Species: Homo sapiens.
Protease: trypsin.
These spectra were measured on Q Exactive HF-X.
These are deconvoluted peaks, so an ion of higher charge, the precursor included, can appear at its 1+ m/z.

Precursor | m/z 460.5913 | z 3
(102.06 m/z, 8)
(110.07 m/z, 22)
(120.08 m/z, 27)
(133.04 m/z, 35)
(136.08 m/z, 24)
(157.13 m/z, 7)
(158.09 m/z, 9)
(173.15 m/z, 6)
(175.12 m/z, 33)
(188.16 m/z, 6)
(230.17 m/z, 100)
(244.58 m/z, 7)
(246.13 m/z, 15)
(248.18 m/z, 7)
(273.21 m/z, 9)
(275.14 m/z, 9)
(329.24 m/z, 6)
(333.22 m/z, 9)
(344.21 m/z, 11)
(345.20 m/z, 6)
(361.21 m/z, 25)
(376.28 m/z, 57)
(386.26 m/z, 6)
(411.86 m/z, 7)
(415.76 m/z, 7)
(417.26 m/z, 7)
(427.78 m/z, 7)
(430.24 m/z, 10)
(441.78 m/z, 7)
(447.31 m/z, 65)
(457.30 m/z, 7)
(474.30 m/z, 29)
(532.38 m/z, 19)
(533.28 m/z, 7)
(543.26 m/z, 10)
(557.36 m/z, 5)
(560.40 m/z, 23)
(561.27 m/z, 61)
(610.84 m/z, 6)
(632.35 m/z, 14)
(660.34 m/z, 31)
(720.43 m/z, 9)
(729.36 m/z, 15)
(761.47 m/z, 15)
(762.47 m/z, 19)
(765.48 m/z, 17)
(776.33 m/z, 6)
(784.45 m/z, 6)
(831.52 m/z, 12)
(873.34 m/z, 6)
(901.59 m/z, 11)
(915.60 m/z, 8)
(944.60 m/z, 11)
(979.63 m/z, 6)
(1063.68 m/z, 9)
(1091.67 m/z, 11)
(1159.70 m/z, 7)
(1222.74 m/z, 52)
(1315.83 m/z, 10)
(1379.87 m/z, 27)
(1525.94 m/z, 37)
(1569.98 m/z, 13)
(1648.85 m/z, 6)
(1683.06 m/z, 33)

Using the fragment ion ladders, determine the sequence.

With a charge of 3+, the precursor at m/z 460.5913 amounts to 1378.752 Da as a neutral molecule.

y series (read from the C-terminus; start 19.018, water plus a proton):
y1 376.28: +357.26 = K(+229.16)
y2 447.31: +71.03 = A
y3 560.40: +113.09 = L/I
y4 720.43: +160.03 = C(+57.02)
Whole peptide (MH+) minus the last y ion: 659.33 = a stretch that the mass alone does not identify

b-ion series, N-terminus onward, starting at 1.007 (a proton):
b1 345.20: +344.19 = D with the terminal +229.16
b3 561.27: +216.07 = possibly D + T, or E + S
b4 660.34: +99.07 = V

Combined: (tmt)-D[gap 216.07]VC(cam)LAK(tmt). These steps give only the mass of each gap. L stands for leucine or isoleucine, which have the same mass.

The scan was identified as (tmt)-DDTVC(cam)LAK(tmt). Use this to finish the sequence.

DT accounts for the 216.07 gap (calc. 216.075).
Total: 1378.753 Da calculated, 1378.752 Da from the precursor.

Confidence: very strong, 99%
Peaks accounted for:
imm(C(cam)): 133.04
tag ion: 230.17
b1: 345.20
y1: 376.28
y2: 447.31
a3: 533.28
b3-H2O: 543.26
y3: 560.40
b3: 561.27
a4: 632.35
b4: 660.34
y4: 720.43